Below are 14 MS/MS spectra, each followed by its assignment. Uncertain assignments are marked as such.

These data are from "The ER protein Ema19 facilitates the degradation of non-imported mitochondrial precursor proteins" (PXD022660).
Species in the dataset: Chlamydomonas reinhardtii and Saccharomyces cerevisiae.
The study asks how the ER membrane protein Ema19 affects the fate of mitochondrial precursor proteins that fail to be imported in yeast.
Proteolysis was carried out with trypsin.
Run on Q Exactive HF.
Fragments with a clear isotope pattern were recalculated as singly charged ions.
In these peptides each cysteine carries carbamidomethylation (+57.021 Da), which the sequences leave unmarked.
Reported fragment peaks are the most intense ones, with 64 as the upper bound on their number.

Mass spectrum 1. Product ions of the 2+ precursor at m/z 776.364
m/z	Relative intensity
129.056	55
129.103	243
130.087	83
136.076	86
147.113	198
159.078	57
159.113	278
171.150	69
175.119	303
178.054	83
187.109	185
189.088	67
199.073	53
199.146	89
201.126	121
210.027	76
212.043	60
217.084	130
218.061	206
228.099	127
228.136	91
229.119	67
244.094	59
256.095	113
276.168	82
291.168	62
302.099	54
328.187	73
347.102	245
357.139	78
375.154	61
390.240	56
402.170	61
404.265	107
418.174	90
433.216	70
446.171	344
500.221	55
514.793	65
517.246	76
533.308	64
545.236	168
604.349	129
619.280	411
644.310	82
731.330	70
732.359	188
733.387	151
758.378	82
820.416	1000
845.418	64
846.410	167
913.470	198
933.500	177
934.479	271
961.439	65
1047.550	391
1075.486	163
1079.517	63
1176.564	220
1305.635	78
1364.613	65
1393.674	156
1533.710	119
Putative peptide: ASSEENISEAEKTR as its M+1 isotope - strong, 90%
Bonds covered: 12 of 13
Residues the ladder does not order: A1-S2
Matched peaks:
m/z 159.078: b(2)
m/z 175.119: y(1)
m/z 228.099: b(3)-H2O
m/z 276.168: y(2)
m/z 357.139: b(4)-H2O
m/z 375.154: b(4)
m/z 404.265: y(3)
m/z 533.308: y(4)
m/z 604.349: y(5)
m/z 644.310: y(11)-H2O 2+
m/z 731.330: b(7)
m/z 733.387: y(6)
m/z 820.416: y(7)
m/z 933.500: y(8)
m/z 1047.550: y(9)
m/z 1305.635: y(11)

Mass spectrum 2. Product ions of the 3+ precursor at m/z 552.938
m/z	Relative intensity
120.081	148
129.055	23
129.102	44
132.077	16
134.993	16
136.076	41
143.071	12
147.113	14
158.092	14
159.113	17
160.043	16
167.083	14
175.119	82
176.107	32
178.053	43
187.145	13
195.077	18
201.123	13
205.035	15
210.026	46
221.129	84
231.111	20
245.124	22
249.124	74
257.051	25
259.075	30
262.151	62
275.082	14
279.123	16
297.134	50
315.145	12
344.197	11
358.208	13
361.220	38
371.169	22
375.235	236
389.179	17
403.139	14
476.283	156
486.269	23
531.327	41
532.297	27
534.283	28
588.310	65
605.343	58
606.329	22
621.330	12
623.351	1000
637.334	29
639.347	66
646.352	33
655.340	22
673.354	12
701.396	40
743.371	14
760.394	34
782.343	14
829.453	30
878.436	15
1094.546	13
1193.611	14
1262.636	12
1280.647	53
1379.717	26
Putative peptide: EM[+15.9949]VSVEFDKKGNEK as its M+1 isotope - moderate, 70%; or none of these - very weak, 30%
Matched peaks:
m/z 120.081: immonium F
m/z 129.102: y(1)-H2O
m/z 147.113: y(1)
m/z 259.075: b(2)-H2O
m/z 588.310: y(10)-H2O 2+
m/z 1094.546: y(9)
m/z 1193.611: y(10)
m/z 1262.636: y(11)-H2O
m/z 1280.647: y(11)
m/z 1379.717: y(12)

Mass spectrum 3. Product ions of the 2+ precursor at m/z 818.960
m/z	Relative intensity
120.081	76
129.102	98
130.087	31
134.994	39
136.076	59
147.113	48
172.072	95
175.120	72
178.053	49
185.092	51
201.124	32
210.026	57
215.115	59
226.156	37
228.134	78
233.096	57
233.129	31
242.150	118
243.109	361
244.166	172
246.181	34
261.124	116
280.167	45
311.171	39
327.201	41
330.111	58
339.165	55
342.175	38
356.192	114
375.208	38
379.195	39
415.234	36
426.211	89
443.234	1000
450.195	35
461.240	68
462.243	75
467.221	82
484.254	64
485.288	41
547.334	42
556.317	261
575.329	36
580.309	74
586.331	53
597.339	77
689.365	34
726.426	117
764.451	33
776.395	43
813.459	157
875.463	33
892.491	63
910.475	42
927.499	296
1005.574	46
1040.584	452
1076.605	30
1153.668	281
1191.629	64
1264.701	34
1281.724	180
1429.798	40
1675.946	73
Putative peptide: NGALQILNSGIIPGNR - very strong, 99%
Bonds covered: 11 of 15
Peptide ends: one end was not made by the enzyme
Residues the ladder does not order: N1-G2, G10-I11, P13-N15
Matched peaks:
m/z 172.072: b(2)
m/z 175.120: y(1)
m/z 215.115: a(3)
m/z 228.134: int(LN)
m/z 242.150: int(LQ)
m/z 243.109: b(3)
m/z 339.165: b(4)-NH3
m/z 356.192: b(4)
m/z 426.211: y(4)-NH3
m/z 443.234: y(4)
m/z 467.221: b(5)-NH3
m/z 484.254: b(5)
m/z 556.317: y(5)
m/z 580.309: b(6)-NH3
m/z 597.339: b(6)
m/z 726.426: y(7)
m/z 813.459: y(8)
m/z 910.475: y(9)-NH3
m/z 927.499: y(9)
m/z 1040.584: y(10)
m/z 1153.668: y(11)
m/z 1264.701: y(12)-NH3
m/z 1281.724: y(12)

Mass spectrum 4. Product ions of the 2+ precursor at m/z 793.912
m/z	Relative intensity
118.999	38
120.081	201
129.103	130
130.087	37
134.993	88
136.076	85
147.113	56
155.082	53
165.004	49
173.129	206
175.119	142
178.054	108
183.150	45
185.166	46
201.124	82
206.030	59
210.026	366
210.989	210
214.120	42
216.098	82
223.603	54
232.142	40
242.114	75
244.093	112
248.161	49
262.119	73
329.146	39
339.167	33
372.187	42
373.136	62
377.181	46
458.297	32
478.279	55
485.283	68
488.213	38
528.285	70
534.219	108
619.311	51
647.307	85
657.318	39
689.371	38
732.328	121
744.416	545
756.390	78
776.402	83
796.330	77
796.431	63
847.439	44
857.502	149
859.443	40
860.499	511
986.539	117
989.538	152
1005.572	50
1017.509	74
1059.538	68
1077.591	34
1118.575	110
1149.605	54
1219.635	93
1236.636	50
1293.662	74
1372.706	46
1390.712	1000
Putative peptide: VNVEKFNVEYFAK - weak, 60%; or none of these - weak, 40%
Matched peaks:
m/z 120.081: immonium F
m/z 129.103: y(1)-H2O
m/z 130.087: y(1)-NH3
m/z 136.076: immonium Y
m/z 147.113: y(1)
m/z 201.124: y(2)-NH3
m/z 214.120: b(2)
m/z 528.285: y(4)
m/z 657.318: y(5)
m/z 756.390: y(6)
m/z 1017.509: y(8)
m/z 1059.538: b(9)

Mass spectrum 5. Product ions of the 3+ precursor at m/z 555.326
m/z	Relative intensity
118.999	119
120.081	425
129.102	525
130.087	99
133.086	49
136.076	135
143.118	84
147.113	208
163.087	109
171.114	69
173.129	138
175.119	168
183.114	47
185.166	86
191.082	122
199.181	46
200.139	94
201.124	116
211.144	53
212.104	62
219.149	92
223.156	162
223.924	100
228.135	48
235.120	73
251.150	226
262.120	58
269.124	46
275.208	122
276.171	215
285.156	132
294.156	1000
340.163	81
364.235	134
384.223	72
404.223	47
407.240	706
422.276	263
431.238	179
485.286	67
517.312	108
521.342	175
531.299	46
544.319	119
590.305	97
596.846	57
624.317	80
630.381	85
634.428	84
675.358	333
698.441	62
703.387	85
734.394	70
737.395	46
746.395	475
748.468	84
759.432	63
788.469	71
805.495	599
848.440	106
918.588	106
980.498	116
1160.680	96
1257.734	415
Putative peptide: [+43.0058]-LHIPGGGALGNLVFKK - strong, 90%
Bonds covered: 12 of 15
Residues the ladder does not order: L1-H2
Matched peaks:
m/z 120.081: immonium F
m/z 129.102: a(1)
m/z 130.087: y(1)-NH3
m/z 143.118: int(LG-CO)
m/z 147.113: y(1)
m/z 171.114: int(LG)
m/z 200.139: int(NL-CO)
m/z 211.144: int(IP)
m/z 212.104: int(PGG)
m/z 223.156: int(HI-CO)
m/z 228.135: int(NL)
m/z 251.150: int(HI)
m/z 269.124: int(PGGG)
m/z 275.208: y(2)
m/z 276.171: int(FK)
m/z 285.156: int(LGN)
m/z 294.156: b(2)
m/z 340.163: int(PGGGA)
m/z 384.223: int(GNLV)
m/z 407.240: b(3)
m/z 422.276: y(3)
m/z 521.342: y(4)
m/z 634.428: y(5)
m/z 675.358: b(7)
m/z 746.395: b(8)
m/z 748.468: y(6)
m/z 759.432: b(15) 2+
m/z 788.469: y(7)-NH3
m/z 805.495: y(7)
m/z 1160.680: y(12)
m/z 1257.734: y(13)

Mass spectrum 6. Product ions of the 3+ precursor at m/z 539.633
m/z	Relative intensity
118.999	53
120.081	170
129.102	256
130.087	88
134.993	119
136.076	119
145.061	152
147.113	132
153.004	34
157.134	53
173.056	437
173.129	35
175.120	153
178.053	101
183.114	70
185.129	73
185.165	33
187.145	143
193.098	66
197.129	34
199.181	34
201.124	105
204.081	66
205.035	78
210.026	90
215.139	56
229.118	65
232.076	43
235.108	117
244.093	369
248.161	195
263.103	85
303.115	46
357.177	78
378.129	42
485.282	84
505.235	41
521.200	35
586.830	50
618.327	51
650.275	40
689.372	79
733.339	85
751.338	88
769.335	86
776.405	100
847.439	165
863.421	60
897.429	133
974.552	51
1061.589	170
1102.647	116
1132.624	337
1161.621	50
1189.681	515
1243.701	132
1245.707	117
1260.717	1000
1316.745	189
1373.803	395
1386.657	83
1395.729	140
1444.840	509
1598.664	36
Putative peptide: [+43.0058]-EALASGQFRPLTRK - weak, 40%; or none of these - weak, 60%
Matched peaks:
m/z 120.081: immonium F
m/z 129.102: y(1)-H2O
m/z 130.087: y(1)-NH3
m/z 145.061: a(1)
m/z 147.113: y(1)
m/z 157.134: int(AL-CO)
m/z 173.056: b(1)
m/z 185.129: int(AL)
m/z 187.145: int(LT-CO)
m/z 197.129: int(LT-H2O)
m/z 215.139: int(LT)
m/z 244.093: b(2)
m/z 357.177: b(3)
m/z 586.830: y(10)-NH3 2+
m/z 1102.647: y(9)
m/z 1189.681: y(10)
m/z 1243.701: y(11)-NH3
m/z 1260.717: y(11)
m/z 1373.803: y(12)
m/z 1444.840: y(13)

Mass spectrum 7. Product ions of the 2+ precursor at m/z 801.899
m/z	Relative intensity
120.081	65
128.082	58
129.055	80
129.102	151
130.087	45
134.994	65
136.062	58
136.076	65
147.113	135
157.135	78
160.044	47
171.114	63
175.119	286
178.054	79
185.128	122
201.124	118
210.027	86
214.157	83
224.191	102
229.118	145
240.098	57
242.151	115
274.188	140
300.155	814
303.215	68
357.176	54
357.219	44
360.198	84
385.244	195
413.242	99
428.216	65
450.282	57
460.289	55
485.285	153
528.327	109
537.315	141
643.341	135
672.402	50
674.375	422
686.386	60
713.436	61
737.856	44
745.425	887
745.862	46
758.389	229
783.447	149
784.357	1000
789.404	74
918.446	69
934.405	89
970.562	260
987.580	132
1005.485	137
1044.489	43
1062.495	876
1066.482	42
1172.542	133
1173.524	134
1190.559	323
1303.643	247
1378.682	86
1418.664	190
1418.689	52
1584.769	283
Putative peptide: LADLQGSEDHSFRK - very strong, 99%
Bonds covered: 12 of 13
Peptide ends: one end was not made by the enzyme
Residues the ladder does not order: L1-A2
Matched peaks:
m/z 120.081: immonium F
m/z 129.102: y(1)-H2O
m/z 130.087: y(1)-NH3
m/z 147.113: y(1)
m/z 157.135: a(2)
m/z 185.128: b(2)
m/z 201.124: int(DL-CO)
m/z 214.157: int(LQ-CO)
m/z 229.118: int(DL)
m/z 242.151: int(LQ)
m/z 300.155: b(3)
m/z 303.215: y(2)
m/z 357.176: int(DLQ)
m/z 385.244: a(4)
m/z 413.242: b(4)
m/z 428.216: int(ADLQ)
m/z 450.282: y(3)
m/z 537.315: y(4)
m/z 674.375: y(5)
m/z 789.404: y(6)
m/z 918.446: y(7)
m/z 1005.485: y(8)
m/z 1044.489: y(9)-H2O
m/z 1062.495: y(9)
m/z 1066.482: b(10)
m/z 1172.542: y(10)-H2O
m/z 1173.524: y(10)-NH3
m/z 1190.559: y(10)
m/z 1303.643: y(11)
m/z 1418.664: y(12)

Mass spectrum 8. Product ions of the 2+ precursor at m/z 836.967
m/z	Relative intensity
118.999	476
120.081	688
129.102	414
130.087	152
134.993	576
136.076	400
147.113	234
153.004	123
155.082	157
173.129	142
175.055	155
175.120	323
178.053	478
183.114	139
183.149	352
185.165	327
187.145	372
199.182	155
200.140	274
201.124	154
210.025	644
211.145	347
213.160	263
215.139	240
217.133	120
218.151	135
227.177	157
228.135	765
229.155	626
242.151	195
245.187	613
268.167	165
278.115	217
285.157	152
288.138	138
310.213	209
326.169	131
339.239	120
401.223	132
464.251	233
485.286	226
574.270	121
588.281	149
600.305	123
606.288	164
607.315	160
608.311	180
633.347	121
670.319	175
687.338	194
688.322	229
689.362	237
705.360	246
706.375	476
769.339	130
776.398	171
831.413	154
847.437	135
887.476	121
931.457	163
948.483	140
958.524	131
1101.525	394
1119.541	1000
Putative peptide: LNYNTVSGVNGPLVIL - strong, 90%
Bonds covered: 6 of 15
Peptide ends: one end was not made by the enzyme
Residues the ladder does not order: L1-N2, Y3-T5, S7-V9, N10-G11, P12-V14
Matched peaks:
m/z 136.076: immonium Y
m/z 200.140: a(2)
m/z 227.177: y(2)-H2O
m/z 228.135: b(2)
m/z 245.187: y(2)
m/z 268.167: int(GPL)
m/z 310.213: int(PLV)
m/z 588.281: b(5)-H2O
m/z 606.288: b(5)
m/z 687.338: b(6)-H2O
m/z 688.322: b(6)-NH3
m/z 705.360: b(6)
m/z 831.413: b(8)-H2O
m/z 931.457: b(9)-NH3
m/z 948.483: b(9)
m/z 1101.525: b(11)-H2O
m/z 1119.541: b(11)

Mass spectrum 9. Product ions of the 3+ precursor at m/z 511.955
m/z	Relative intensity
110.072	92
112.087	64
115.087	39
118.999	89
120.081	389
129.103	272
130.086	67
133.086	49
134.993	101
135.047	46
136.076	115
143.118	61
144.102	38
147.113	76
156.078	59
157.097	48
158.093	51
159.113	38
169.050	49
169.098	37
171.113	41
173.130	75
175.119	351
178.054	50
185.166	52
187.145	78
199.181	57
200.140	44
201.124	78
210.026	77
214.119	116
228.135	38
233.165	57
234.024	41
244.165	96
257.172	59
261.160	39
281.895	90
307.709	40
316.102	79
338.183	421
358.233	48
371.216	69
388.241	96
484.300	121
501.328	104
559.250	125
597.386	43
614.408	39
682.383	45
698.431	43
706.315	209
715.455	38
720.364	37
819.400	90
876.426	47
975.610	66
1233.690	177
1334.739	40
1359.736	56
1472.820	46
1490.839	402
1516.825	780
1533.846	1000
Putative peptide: [+43.0058]-TREEFLTLLGRR - moderate, 80%; or none of these - very weak, 20%
Matched peaks:
m/z 112.087: immonium R-NH3
m/z 120.081: immonium F
m/z 158.093: y(1)-NH3
m/z 175.119: y(1)
m/z 307.709: y(5) 2+
m/z 358.233: y(6) 2+
m/z 371.216: y(3)-NH3
m/z 388.241: y(3)
m/z 484.300: y(4)-NH3
m/z 501.328: y(4)
m/z 559.250: b(4)
m/z 597.386: y(5)-NH3
m/z 614.408: y(5)
m/z 698.431: y(6)-NH3
m/z 706.315: b(5)
m/z 715.455: y(6)
m/z 819.400: b(6)
m/z 975.610: y(8)
m/z 1233.690: y(10)
m/z 1359.736: b(11)
m/z 1533.846: p

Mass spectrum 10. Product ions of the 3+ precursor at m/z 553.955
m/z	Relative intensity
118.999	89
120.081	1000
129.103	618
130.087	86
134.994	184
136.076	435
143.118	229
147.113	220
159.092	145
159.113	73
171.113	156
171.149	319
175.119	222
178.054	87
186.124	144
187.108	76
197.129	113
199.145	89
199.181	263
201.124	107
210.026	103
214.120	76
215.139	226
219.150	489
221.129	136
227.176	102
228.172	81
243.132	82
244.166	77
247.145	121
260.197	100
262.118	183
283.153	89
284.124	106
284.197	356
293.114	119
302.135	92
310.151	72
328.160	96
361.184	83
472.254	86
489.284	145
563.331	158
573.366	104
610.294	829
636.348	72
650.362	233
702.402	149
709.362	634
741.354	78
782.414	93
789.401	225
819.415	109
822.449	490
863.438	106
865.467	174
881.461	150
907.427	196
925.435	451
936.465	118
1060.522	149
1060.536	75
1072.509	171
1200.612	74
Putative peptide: VFNVKFPSGDQLHTA - strong, 95%
Bonds covered: 8 of 14
Peptide ends: one end was not made by the enzyme
Residues the ladder does not order: V1-F2, P7-S8, G9-Q11, H13-A15
Matched peaks:
m/z 120.081: immonium F
m/z 219.150: a(2)
m/z 221.129: y(4) 2+
m/z 247.145: b(2)
m/z 310.151: y(3)-H2O
m/z 328.160: y(3)
m/z 361.184: b(3)
m/z 489.284: int(FNVK)
m/z 741.354: y(7)
m/z 907.427: y(9)-H2O
m/z 925.435: y(9)
m/z 1072.509: y(10)
m/z 1200.612: y(11)

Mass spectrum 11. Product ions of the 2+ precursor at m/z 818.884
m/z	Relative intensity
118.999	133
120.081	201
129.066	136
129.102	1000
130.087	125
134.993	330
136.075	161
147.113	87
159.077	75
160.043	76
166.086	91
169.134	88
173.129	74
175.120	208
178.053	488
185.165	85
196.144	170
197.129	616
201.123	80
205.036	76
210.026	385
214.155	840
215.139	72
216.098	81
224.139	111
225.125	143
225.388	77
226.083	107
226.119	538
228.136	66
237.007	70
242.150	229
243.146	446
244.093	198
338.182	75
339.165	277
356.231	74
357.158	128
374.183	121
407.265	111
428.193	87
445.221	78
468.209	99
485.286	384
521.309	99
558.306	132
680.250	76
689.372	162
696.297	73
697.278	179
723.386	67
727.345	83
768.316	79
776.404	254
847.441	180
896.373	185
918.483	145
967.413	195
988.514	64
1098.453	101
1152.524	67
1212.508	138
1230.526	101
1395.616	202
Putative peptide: QINENDAEAMNKIF - strong, 90%
Bonds covered: 5 of 13
Peptide ends: one end was not made by the enzyme
Residues the ladder does not order: Q1-I2, N3-E8, A9-M10, K12-I13
Matched peaks:
m/z 120.081: immonium F
m/z 166.086: y(1)
m/z 214.155: a(2)
m/z 224.139: b(2)-H2O
m/z 225.125: b(2)-NH3
m/z 242.150: b(2)
m/z 338.182: b(3)-H2O
m/z 339.165: b(3)-NH3
m/z 356.231: int(NKI)
m/z 374.183: int(MNK)
m/z 407.265: y(3)
m/z 445.221: int(AMNK)
m/z 468.209: b(4)-NH3
m/z 521.309: y(4)
m/z 696.297: b(6)-H2O
m/z 697.278: b(6)-NH3
m/z 723.386: y(6)
m/z 727.345: b(13)-H2O 2+
m/z 768.316: b(7)-NH3
m/z 896.373: b(8)-H2O
m/z 967.413: b(9)-H2O
m/z 1098.453: b(10)-H2O
m/z 1395.616: y(12)

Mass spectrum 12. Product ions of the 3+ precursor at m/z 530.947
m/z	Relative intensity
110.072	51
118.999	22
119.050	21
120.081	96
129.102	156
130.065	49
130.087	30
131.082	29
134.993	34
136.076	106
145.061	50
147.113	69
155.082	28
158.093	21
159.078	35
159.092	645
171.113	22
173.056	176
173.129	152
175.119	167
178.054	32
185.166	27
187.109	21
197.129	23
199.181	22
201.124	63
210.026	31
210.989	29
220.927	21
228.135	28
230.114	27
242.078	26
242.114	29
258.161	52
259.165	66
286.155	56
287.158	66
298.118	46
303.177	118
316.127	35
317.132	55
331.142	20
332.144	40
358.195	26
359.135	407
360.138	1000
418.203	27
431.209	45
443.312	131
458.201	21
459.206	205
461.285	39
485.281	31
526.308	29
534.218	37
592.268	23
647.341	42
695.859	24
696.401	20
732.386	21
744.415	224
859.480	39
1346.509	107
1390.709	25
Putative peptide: TVPGSYELPWGTKR - moderate, 65%; or none of these - very weak, 35%
Matched peaks:
m/z 136.076: immonium Y
m/z 158.093: y(1)-NH3
m/z 159.092: immonium W
m/z 173.129: a(2)
m/z 175.119: y(1)
m/z 201.124: b(2)
m/z 242.114: int(PGS)
m/z 461.285: y(4)
m/z 534.218: int(PGSYE)
m/z 695.859: y(12) 2+
m/z 744.415: y(6)
m/z 1390.709: y(12)

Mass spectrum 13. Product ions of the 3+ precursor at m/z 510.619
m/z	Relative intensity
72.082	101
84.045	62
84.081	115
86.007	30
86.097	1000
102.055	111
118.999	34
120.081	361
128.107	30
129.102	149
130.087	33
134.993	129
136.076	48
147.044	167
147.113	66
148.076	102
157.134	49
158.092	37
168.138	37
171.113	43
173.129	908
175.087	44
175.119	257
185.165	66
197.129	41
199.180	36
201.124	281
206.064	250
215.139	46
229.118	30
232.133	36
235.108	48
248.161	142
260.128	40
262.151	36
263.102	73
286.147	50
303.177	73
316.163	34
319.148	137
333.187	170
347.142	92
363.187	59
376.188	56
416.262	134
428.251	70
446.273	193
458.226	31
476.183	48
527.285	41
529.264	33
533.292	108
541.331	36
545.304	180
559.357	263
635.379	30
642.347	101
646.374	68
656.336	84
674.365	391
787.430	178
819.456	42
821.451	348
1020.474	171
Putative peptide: DVKDALIELGLDTK - strong, 95%
Bonds covered: 8 of 13
Peptide ends: one end was not made by the enzyme
Residues the ladder does not order: D1-D4, I7-E8, G10-L11
Matched peaks:
m/z 72.082: immonium V
m/z 84.045: immonium E-H2O
m/z 84.081: immonium K-NH3
m/z 86.097: immonium L/I
m/z 102.055: immonium E
m/z 129.102: y(1)-H2O
m/z 130.087: y(1)-NH3
m/z 147.113: y(1)
m/z 248.161: y(2)
m/z 363.187: y(3)
m/z 428.251: int(KDAL)
m/z 458.226: b(4)
m/z 529.264: b(5)
m/z 533.292: y(5)
m/z 642.347: b(6)
m/z 646.374: y(6)

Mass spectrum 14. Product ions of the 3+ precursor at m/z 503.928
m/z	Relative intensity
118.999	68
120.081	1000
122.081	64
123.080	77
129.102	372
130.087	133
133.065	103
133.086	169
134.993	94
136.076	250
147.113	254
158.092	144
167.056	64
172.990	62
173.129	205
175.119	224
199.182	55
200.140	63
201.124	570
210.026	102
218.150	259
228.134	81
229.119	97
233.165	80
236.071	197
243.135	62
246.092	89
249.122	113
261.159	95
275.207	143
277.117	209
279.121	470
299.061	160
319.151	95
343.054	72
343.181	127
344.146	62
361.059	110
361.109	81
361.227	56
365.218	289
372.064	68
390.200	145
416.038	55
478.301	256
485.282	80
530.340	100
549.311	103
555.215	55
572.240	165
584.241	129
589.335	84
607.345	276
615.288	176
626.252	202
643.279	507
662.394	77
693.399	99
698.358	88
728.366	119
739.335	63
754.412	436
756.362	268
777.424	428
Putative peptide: NADRDAIFELFAK - very strong, 99%
Bonds covered: 9 of 12
Peptide ends: one end was not made by the enzyme
Residues the ladder does not order: A2-D5
Matched peaks:
m/z 120.081: immonium F
m/z 129.102: y(1)-H2O
m/z 130.087: y(1)-NH3
m/z 147.113: y(1)
m/z 158.092: a(2)
m/z 200.140: y(2)-H2O
m/z 201.124: y(2)-NH3
m/z 218.150: y(2)
m/z 233.165: int(IF-CO)
m/z 243.135: int(EL)
m/z 249.122: int(FE-CO)
m/z 261.159: int(IF)
m/z 277.117: int(FE)
m/z 365.218: y(3)
m/z 390.200: int(IFE)
m/z 478.301: y(4)
m/z 555.215: b(5)-NH3
m/z 572.240: b(5)
m/z 589.335: y(5)-H2O
m/z 607.345: y(5)
m/z 615.288: a(6)
m/z 626.252: b(6)-NH3
m/z 643.279: b(6)
m/z 698.358: y(12) 2+
m/z 728.366: a(7)
m/z 739.335: b(7)-NH3
m/z 754.412: y(6)
m/z 756.362: b(7)